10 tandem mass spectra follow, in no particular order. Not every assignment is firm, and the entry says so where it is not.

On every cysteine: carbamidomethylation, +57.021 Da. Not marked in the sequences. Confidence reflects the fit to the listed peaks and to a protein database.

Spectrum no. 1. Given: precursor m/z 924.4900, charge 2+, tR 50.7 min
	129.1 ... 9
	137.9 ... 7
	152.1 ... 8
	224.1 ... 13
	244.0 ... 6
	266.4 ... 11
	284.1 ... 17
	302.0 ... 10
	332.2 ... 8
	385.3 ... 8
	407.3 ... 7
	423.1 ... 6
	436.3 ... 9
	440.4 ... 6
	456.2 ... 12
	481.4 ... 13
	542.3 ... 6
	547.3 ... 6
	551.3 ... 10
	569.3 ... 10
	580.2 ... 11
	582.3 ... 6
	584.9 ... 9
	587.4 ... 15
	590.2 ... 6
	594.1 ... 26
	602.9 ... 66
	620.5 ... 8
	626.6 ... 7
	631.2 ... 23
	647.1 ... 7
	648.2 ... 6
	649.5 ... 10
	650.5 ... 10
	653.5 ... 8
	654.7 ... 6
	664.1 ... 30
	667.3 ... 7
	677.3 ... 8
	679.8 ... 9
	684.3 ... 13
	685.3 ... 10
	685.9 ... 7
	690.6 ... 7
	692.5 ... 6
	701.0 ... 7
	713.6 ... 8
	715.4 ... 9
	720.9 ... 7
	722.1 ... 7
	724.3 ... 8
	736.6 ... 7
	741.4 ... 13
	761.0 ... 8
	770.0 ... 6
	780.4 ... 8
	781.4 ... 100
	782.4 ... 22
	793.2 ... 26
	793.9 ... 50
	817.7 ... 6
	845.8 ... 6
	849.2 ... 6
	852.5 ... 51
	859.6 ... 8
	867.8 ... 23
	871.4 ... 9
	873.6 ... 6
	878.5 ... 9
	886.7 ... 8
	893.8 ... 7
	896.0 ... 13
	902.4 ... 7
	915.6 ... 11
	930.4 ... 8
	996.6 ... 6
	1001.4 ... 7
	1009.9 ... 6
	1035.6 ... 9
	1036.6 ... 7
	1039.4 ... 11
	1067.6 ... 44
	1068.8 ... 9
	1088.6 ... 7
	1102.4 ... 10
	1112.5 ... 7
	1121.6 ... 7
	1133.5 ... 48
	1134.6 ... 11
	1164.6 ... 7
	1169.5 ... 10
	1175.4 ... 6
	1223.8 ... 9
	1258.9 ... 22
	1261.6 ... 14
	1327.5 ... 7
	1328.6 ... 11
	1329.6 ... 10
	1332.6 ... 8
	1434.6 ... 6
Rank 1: ITSLTAKPPSAPPPDIQD (prob. 99%)
Order not shown by the fragments: I1-S3, L4-T5, A6-K7, P8-S10, P13-I16, Q17-D18
Peak assignments: 684.3 is y6, 781.4 is y7, 852.5 is y8, 1133.5 is y11, 1332.6 is y13, 302.0 is b3, 715.4 is b7, 996.6 is b10, 1067.6 is b11, 1164.6 is b12, 793.9 is b16++, 244.0 is y2-H2O, 284.1 is b3-H2O, 569.3 is b6-H2O or y5-H2O, 587.4 is b6 or y5, 1261.6 is y12 or b13, 915.6 is p-H2O++, 782.4 is y7 M+1, 1068.8 is b11 M+1, 1134.6 is y11 M+1

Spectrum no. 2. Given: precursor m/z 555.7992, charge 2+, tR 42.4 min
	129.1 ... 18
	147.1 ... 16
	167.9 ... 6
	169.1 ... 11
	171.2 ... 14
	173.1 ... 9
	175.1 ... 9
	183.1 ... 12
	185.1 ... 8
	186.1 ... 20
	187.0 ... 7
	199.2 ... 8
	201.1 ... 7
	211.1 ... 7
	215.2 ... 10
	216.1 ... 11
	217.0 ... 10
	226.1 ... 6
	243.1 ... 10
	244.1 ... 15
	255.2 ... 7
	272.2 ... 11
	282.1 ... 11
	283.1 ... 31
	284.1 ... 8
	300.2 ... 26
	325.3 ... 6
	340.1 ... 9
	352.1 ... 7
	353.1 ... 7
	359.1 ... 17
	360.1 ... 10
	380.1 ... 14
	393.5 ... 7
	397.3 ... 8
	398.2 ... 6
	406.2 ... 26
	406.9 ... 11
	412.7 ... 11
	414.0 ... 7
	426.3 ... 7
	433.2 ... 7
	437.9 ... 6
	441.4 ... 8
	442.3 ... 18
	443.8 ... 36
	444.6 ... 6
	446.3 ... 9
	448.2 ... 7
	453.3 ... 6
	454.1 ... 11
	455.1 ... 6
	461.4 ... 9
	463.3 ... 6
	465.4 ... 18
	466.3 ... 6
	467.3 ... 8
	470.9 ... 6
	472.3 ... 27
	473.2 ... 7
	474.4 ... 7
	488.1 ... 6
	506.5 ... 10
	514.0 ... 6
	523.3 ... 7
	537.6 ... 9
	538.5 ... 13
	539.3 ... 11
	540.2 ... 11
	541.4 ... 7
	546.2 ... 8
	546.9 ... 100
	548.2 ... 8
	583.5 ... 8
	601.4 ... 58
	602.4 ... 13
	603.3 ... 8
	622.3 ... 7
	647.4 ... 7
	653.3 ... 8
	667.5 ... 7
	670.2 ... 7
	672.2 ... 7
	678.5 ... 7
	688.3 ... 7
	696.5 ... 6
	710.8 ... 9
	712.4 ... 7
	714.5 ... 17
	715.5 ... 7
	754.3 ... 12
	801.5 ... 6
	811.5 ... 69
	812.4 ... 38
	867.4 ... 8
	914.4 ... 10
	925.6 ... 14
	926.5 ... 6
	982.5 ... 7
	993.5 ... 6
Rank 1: QGNPIELSPR (prob. 99%)
Order not shown by the fragments: S8-P9
Peak assignments: 175.1 is y1, 359.1 is y3, 472.3 is y4, 601.4 is y5, 714.5 is y6, 811.5 is y7, 406.2 is y7++, 925.6 is y8, 463.3 is y8++, 982.5 is y9, 186.1 is b2, 300.2 is b3, 255.2 is y2-NH3, 696.5 is y6-H2O, 169.1 is b2-NH3, 282.1 is b3-H2O, 283.1 is b3-NH3, 380.1 is b4-NH3, 622.3 is b6-NH3, 272.2 is y2 or a3, 397.3 is b4 or y7-H2O++, 546.9 is p-H2O++, 473.2 is y4 M+1, 602.4 is y5 M+1, 715.5 is y6 M+1, 812.4 is y7 M+1, 926.5 is y8 M+1

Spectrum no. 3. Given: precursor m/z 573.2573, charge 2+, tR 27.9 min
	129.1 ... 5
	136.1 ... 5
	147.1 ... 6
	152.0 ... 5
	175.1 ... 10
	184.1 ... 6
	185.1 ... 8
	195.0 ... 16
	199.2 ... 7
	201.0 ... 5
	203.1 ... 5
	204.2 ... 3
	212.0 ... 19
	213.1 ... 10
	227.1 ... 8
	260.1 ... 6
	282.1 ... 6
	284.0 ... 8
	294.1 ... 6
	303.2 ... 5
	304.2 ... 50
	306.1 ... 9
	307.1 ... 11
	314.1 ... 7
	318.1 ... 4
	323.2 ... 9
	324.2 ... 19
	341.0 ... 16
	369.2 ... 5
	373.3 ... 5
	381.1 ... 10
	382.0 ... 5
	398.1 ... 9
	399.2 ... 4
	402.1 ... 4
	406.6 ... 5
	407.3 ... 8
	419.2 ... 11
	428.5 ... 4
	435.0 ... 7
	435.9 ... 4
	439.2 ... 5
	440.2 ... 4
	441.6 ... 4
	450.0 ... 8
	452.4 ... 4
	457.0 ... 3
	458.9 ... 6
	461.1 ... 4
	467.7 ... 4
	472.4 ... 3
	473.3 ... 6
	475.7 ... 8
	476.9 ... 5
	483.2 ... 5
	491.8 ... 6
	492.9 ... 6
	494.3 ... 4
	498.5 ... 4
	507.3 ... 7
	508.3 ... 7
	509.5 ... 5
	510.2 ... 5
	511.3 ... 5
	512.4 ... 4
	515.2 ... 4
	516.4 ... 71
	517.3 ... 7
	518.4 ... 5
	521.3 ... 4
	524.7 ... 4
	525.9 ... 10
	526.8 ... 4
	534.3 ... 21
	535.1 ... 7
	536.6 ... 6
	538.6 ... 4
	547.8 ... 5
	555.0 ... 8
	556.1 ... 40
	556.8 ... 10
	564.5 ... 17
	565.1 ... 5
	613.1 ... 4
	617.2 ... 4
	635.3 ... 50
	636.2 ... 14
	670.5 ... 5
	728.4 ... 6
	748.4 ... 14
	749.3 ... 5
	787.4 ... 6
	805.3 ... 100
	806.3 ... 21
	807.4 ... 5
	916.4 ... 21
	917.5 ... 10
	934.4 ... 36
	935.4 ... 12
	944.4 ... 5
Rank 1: NPEGLTDDER (prob. 99%)
Order not shown by the fragments: none
Peak assignments: 175.1 is y1, 304.2 is y2, 419.2 is y3, 534.3 is y4, 635.3 is y5, 748.4 is y6, 805.3 is y7, 934.4 is y8, 516.4 is y9++, 212.0 is b2, 341.0 is b3, 398.1 is b4, 511.3 is b5, 787.4 is y7-H2O, 916.4 is y8-H2O, 195.0 is b2-NH3, 323.2 is b3-H2O, 324.2 is b3-NH3, 381.1 is b4-NH3, 494.3 is b5-NH3, 184.1 is a2, 564.5 is p-H2O++, 535.1 is y4 M+1, 636.2 is y5 M+1, 749.3 is y6 M+1, 806.3 is y7 M+1, 917.5 is y8-H2O M+1, 935.4 is y8 M+1

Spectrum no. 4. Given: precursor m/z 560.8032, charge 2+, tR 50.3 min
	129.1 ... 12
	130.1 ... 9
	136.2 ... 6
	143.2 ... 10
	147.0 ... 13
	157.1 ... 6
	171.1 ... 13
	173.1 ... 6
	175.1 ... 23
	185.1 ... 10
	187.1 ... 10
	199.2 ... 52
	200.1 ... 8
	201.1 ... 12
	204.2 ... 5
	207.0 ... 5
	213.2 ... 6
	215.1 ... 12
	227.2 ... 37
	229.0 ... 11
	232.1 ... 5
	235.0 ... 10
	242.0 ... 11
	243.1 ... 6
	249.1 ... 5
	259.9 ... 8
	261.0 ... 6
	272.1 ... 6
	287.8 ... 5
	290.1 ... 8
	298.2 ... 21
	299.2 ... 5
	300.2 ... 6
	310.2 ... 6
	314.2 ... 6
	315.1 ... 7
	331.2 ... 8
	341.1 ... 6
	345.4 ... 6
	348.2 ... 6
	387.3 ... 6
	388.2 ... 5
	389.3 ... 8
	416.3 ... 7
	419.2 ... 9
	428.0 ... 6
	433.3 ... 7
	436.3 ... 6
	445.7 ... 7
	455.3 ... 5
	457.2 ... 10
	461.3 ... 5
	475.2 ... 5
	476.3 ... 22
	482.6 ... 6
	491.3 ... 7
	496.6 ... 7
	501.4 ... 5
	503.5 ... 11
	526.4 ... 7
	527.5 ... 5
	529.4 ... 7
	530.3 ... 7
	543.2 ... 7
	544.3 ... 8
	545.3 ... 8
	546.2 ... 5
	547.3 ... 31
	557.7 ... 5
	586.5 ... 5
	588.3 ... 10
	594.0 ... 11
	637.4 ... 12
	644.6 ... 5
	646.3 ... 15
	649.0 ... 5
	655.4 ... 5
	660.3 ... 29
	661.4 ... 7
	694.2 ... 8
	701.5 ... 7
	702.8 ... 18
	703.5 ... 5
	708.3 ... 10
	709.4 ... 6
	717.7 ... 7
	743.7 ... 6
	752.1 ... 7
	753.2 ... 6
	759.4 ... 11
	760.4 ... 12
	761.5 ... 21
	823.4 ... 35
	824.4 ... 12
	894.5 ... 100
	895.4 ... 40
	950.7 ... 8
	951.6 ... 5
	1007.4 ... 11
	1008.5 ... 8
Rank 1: LLAYLQEDR (prob. 99%)
Order not shown by the fragments: none
Peak assignments: 175.1 is y1, 290.1 is y2, 419.2 is y3, 547.3 is y4, 660.3 is y5, 823.4 is y6, 894.5 is y7, 1007.4 is y8, 227.2 is b2, 298.2 is b3, 461.3 is b4, 157.1 is y1-H2O, 199.2 is a2, 433.3 is a4, 136.2 is Y immonium, 661.4 is y5 M+1, 824.4 is y6 M+1, 895.4 is y7 M+1, 1008.5 is y8 M+1

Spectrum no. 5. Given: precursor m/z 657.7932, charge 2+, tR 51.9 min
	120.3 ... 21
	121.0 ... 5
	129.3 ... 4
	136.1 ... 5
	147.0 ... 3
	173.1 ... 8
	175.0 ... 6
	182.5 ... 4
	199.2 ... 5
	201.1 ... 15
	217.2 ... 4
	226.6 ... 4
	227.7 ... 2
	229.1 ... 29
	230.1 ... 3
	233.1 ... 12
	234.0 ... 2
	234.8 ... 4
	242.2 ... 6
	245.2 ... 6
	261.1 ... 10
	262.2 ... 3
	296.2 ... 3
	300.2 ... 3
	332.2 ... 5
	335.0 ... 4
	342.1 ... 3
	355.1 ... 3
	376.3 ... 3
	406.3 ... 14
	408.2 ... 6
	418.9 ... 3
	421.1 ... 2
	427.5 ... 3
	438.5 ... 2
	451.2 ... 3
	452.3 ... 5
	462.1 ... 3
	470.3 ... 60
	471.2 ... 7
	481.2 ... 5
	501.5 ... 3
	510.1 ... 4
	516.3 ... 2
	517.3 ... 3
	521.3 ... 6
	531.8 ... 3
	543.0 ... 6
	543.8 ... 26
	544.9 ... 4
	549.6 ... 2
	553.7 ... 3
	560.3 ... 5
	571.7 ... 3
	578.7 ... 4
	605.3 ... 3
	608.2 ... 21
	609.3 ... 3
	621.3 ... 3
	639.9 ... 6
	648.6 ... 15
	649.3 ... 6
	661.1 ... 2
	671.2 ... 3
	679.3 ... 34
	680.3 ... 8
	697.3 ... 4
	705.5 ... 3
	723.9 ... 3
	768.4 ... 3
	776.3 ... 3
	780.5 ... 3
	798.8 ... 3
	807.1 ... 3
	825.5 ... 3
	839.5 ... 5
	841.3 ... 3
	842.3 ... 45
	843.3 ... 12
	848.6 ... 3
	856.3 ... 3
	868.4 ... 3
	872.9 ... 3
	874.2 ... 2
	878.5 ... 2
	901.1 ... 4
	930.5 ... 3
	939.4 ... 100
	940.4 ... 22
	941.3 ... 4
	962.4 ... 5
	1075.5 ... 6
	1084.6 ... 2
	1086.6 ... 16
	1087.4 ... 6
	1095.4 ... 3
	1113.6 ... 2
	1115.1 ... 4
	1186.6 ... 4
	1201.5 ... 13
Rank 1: IDFPYASDACR (prob. 99%)
Order not shown by the fragments: A9-R11
Peak assignments: 406.3 is y3, 521.3 is y4, 608.2 is y5, 679.3 is y6, 842.3 is y7, 939.4 is y8, 470.3 is y8++, 1086.6 is y9, 543.8 is y9++, 1201.5 is y10, 229.1 is b2, 376.3 is b3, 776.3 is b7-H2O, 962.4 is b9-H2O, 201.1 is a2, 648.6 is p-H2O++, 120.3 is F immonium, 136.1 is Y immonium, 609.3 is y5 M+1, 680.3 is y6 M+1, 843.3 is y7 M+1, 940.4 is y8 M+1, 1087.4 is y9 M+1

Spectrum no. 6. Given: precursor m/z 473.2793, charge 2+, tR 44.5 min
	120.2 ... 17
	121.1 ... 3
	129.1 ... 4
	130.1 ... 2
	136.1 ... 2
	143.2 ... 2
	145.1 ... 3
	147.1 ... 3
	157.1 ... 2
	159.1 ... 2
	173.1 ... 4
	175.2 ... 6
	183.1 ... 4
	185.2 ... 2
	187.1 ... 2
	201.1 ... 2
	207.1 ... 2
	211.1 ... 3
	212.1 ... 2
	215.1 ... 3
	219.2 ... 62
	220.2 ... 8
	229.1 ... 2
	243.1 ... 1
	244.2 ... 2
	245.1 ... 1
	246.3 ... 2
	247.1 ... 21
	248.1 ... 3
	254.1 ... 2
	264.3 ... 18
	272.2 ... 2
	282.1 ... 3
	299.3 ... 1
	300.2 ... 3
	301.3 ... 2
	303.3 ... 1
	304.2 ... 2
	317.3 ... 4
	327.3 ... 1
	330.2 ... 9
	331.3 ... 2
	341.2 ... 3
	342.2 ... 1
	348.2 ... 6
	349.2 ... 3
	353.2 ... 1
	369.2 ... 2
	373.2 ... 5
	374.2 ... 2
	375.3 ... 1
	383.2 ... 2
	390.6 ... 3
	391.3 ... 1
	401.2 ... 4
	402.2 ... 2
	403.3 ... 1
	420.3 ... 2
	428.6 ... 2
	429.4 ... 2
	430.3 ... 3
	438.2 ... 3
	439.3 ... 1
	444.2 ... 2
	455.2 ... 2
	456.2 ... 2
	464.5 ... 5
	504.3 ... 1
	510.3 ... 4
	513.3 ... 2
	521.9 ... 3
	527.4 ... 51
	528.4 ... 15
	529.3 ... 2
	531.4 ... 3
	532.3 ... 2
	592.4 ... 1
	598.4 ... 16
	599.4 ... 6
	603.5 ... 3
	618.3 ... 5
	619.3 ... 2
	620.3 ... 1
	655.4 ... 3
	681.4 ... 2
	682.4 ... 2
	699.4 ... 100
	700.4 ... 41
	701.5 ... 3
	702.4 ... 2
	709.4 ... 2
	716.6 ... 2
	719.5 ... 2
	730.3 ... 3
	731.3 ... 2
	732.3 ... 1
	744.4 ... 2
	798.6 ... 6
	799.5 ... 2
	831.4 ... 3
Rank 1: FVTAPIAAR (prob. 99%)
Order not shown by the fragments: none
Peak assignments: 175.2 is y1, 317.3 is y3, 430.3 is y4, 527.4 is y5, 264.3 is y5++, 598.4 is y6, 699.4 is y7, 798.6 is y8, 247.1 is b2, 348.2 is b3, 510.3 is y5-NH3, 330.2 is b3-H2O, 401.2 is b4-H2O, 219.2 is a2, 528.4 is y5 M+1, 599.4 is y6 M+1, 799.5 is y8 M+1

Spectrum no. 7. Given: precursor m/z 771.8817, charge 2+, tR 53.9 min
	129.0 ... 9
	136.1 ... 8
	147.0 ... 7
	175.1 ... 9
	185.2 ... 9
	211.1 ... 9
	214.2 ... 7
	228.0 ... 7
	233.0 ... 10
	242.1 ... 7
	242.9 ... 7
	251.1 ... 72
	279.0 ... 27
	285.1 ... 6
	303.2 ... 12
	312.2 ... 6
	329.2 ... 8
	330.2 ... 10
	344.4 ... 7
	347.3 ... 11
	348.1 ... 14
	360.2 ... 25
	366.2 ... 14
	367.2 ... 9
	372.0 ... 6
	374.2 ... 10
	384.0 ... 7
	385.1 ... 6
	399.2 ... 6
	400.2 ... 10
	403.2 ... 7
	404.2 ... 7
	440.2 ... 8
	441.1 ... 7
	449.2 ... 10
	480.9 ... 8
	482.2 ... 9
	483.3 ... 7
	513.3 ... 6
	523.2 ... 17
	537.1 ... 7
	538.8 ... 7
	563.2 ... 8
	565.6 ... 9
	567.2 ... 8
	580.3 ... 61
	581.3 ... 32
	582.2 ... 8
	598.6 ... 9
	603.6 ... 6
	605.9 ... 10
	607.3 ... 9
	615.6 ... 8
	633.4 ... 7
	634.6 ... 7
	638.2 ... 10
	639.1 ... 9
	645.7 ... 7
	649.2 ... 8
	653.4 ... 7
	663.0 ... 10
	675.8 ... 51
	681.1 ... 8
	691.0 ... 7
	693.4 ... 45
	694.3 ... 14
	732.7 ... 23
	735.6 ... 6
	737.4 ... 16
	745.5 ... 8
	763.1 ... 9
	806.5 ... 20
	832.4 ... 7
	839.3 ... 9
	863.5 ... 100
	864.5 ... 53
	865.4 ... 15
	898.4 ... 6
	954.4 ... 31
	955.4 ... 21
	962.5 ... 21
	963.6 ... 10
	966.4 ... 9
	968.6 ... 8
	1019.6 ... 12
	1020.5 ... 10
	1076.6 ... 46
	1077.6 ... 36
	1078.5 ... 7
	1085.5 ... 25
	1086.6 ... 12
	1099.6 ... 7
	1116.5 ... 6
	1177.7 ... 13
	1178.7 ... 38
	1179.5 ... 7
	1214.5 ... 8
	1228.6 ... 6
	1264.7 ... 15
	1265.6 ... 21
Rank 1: DYSTGGIGLVGYGQR (prob. 99%)
Order not shown by the fragments: D1-Y2, I7-V10
Peak assignments: 175.1 is y1, 303.2 is y2, 360.2 is y3, 523.2 is y4, 580.3 is y5, 962.5 is y9, 1019.6 is y10, 1076.6 is y11, 538.8 is y11++, 1177.7 is y12, 1264.7 is y13, 279.0 is b2, 366.2 is b3, 285.1 is y2-H2O, 832.4 is y8-NH3, 348.1 is b3-H2O, 449.2 is b4-H2O, 563.2 is b6-H2O, 251.1 is a2, 763.1 is p-H2O++, 136.1 is Y immonium, 963.6 is y9 M+1, 1077.6 is y11 M+1

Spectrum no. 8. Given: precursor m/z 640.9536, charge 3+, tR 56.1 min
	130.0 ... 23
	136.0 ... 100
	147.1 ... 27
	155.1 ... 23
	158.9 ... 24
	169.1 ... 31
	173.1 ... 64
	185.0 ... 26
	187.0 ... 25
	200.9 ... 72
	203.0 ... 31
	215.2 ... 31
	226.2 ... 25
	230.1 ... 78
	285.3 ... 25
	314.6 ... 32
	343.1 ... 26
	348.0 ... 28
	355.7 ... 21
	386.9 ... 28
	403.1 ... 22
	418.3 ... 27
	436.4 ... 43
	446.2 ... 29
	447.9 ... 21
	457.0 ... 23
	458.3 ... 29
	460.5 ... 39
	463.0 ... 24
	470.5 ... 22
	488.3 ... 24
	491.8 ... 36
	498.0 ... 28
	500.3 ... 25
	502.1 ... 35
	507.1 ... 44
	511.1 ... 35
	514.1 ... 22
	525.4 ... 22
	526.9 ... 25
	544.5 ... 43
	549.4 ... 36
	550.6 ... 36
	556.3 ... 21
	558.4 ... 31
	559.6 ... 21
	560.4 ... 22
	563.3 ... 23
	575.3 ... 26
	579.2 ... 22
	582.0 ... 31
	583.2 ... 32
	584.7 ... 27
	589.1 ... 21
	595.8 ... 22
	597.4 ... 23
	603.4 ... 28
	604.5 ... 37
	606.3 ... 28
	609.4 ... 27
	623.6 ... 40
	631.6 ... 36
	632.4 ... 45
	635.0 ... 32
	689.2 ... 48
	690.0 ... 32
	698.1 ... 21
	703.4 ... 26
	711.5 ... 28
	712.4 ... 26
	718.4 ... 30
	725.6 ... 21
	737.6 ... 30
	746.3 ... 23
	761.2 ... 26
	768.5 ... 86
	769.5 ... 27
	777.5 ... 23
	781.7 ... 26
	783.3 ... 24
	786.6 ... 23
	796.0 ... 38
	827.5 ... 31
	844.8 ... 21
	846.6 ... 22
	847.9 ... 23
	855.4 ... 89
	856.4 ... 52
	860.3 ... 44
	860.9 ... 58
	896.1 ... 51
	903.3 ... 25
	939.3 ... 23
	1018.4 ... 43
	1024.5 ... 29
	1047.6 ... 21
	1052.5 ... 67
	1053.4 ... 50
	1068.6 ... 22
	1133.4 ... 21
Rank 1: AEMEGISANYSGAGFTGMK (prob. 99%)
Order not shown by the fragments: A1-E2, M3-S7, A8-N9, A13-G14, T16-M18
Peak assignments: 147.1 is y1, 436.4 is y4, 583.2 is y5, 711.5 is y7, 768.5 is y8, 855.4 is y9, 1018.4 is y10, 860.9 is y17++, 200.9 is b2, 718.4 is b7, 903.3 is b9, 418.3 is y4-H2O, 500.3 is b5-H2O, 632.4 is b13-H2O++, 173.1 is a2, 635.0 is p-H2O+++, 136.0 is Y immonium, 769.5 is y8 M+1, 856.4 is y9 M+1

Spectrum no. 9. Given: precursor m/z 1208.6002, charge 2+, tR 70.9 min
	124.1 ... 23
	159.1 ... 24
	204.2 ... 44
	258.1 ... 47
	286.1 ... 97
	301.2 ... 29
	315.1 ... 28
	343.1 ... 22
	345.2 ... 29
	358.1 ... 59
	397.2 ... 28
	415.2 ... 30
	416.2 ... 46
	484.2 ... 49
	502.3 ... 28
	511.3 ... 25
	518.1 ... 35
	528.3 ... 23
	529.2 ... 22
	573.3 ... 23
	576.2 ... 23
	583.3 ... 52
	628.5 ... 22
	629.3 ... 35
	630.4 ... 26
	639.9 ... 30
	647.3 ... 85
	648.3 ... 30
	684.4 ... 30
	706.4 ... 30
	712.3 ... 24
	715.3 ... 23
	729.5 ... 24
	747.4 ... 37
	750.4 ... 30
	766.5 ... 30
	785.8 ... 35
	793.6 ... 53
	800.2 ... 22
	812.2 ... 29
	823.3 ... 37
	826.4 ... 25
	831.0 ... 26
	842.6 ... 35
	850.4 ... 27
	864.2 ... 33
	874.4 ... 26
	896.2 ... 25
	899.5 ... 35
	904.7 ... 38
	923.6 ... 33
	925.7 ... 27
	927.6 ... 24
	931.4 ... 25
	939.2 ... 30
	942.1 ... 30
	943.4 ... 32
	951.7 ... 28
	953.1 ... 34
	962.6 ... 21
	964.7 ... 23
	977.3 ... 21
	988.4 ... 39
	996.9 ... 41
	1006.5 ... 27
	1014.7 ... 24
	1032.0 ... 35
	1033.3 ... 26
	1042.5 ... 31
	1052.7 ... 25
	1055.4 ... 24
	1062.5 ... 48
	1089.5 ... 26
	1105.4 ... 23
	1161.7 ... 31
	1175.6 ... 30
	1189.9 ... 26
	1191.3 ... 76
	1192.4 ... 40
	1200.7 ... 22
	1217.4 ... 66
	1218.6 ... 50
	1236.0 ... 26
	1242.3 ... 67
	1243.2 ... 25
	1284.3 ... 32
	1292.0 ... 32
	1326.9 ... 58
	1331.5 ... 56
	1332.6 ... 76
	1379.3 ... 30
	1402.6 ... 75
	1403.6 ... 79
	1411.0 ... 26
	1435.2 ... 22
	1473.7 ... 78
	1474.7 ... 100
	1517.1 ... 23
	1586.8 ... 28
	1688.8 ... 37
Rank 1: WVESVQTLAANGATELVECGPGK (prob. 99%)
Order not shown by the fragments: W1-V2, V5-Q6, G12-A13, E15-V17, G22-K23
Peak assignments: 204.2 is y2, 301.2 is y3, 358.1 is y4, 518.1 is y5, 647.3 is y6, 988.4 is y9, 1089.5 is y10, 1217.4 is y12, 1331.5 is y13, 1402.6 is y14, 1473.7 is y15, 1586.8 is y16, 286.1 is b2, 415.2 is b3, 502.3 is b4, 729.5 is b6, 943.4 is b8, 397.2 is b3-H2O, 484.2 is b4-H2O, 583.3 is b5-H2O, 712.3 is b6-NH3, 812.2 is b7-H2O, 258.1 is a2, 573.3 is a5, 648.3 is y6 M+1, 1218.6 is y12 M+1, 1403.6 is y14 M+1

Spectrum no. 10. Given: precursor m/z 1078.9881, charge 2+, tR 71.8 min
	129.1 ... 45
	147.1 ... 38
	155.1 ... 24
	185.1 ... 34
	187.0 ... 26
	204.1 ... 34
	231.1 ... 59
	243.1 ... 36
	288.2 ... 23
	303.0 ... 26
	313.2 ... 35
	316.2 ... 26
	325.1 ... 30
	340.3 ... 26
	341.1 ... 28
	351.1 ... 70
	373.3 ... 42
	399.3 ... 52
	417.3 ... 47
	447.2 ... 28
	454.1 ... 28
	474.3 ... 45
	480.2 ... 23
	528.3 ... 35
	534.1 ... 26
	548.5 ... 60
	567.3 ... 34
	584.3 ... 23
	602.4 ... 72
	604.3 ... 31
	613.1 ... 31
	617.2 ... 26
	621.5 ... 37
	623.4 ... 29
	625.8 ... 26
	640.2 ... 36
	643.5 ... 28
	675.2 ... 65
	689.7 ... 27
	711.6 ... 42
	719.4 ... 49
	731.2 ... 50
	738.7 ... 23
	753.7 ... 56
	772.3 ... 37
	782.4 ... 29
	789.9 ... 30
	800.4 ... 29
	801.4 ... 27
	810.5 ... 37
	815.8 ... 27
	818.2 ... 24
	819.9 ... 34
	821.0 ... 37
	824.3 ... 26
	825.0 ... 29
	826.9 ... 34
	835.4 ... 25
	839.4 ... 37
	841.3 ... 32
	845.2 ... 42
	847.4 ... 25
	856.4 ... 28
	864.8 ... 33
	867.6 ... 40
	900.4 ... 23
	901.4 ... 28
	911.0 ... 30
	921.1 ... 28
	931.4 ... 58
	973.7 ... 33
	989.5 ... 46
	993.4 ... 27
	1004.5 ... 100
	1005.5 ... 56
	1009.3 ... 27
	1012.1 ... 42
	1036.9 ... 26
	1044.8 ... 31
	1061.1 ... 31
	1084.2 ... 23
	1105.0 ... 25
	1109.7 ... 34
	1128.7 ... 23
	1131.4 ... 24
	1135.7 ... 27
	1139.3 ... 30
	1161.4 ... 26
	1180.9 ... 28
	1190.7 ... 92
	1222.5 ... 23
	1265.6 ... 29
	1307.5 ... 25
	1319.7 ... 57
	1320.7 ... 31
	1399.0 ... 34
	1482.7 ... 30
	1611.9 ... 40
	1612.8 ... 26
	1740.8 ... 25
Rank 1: GETEEEYEWCLEQTILK (prob. 65%); else GETEEEYEWCIEQTILK (prob. 35%)
These differ only by I and L, which have the same mass.
Peak assignments for the first candidate: 147.1 is y1, 373.3 is y3, 474.3 is y4, 602.4 is y5, 731.2 is y6, 1004.5 is y8, 1190.7 is y9, 1319.7 is y10, 1482.7 is y11, 1611.9 is y12, 1740.8 is y13, 187.0 is b2, 288.2 is b3, 417.3 is b4, 675.2 is b6, 129.1 is y1-H2O, 584.3 is y5-H2O, 528.3 is b5-H2O, 1005.5 is y8 M+1, 1320.7 is y10 M+1, 1612.8 is y12 M+1

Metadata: Protein cleavage by trypsin. Acquisition details: instrument Orbitrap Fusion, fragmentation HCD. Fragment m/z values are accurate only to about 0.5.